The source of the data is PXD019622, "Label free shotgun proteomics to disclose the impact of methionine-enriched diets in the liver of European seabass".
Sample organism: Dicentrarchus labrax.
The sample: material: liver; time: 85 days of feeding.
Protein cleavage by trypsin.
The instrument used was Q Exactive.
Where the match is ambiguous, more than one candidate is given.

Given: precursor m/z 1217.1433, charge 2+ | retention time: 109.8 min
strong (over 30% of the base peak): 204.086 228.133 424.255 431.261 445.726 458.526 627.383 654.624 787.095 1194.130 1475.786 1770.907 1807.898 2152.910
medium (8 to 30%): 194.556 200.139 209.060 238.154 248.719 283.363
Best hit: NITLSLMANPSHLEAVDPVVQGK, about even
Observed mass: 2432.272 Da
Ions assigned:
* 627.383 = y6
* 431.261 = y4
* 1475.786 = y14
* 424.255 = b4-H2O
* 228.133 = b2
* 200.139 = a2